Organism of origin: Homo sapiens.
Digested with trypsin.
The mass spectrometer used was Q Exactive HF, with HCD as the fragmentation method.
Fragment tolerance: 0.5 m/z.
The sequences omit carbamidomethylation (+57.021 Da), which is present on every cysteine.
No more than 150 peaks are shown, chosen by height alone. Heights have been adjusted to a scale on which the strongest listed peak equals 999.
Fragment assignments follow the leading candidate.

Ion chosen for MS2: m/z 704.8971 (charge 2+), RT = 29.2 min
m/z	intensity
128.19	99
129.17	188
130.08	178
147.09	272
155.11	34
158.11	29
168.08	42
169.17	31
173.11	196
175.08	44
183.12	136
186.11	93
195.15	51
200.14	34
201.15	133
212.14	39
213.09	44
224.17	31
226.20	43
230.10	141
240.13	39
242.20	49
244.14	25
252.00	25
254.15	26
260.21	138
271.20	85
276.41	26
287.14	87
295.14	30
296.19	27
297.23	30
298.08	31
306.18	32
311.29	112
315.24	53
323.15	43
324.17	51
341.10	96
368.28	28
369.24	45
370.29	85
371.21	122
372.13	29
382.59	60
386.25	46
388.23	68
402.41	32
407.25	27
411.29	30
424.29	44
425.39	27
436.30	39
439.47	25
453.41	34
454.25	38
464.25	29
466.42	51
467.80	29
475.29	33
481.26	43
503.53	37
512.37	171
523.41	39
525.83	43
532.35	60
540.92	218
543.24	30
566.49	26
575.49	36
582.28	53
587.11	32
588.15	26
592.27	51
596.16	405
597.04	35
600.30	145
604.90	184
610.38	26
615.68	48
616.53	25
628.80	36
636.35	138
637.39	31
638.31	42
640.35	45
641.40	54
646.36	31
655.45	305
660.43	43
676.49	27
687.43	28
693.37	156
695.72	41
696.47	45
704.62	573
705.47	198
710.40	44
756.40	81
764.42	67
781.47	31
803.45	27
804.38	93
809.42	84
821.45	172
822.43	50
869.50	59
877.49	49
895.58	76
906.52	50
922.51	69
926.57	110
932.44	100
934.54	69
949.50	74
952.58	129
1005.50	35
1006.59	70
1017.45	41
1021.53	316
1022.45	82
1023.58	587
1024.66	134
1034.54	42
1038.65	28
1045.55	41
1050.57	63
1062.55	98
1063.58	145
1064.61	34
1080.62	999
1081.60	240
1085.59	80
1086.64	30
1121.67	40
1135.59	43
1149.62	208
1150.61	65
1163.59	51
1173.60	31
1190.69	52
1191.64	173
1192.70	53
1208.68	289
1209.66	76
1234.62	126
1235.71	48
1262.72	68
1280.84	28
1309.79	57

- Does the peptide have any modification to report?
  Negative.

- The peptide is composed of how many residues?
  A total of 13 residues.

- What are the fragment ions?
  y1 = 147.09; y2 = 260.21; y3 = 388.23; y5 = 600.30; y6 = 756.40; y7 = 869.50; y8 = 926.57; y9 = 1023.58; y10 = 1080.62; y10 2+ = 540.92; y11 = 1208.68; y11 2+ = 604.90; y12 = 1309.79; y12 2+ = 655.45; b2 = 201.15; b4 = 386.25; b8 = 809.42; b9 = 906.52; b10 = 1021.53; b11 = 1149.62; b12 = 1262.72; y1-H2O = 129.17; y2-H2O = 242.20; y3-NH3 = 371.21; y5-H2O = 582.28; y9-NH3 = 1006.59; y10-NH3 = 1063.58; y11-H2O = 1190.69; y11-NH3 = 1191.64; b2-H2O = 183.12; b3-H2O = 311.29; b4-H2O = 368.28; b4-NH3 = 369.24; b7-NH3 = 636.35; a2 = 173.11; y9 2+ or a6 = 512.37; y3-NH3 iso1 = 372.13; b7-NH3 iso1 = 637.39; b10 iso1 = 1022.45; y9 iso1 = 1024.66; y10-NH3 iso1 = 1064.61; y10 iso1 = 1081.60; b11 iso1 = 1150.61; y11-NH3 iso1 = 1192.70; y11 iso1 = 1209.66

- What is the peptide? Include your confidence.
  VTQGPGLRPDQLK
Chance of being right: 99%

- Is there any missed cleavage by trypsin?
  No.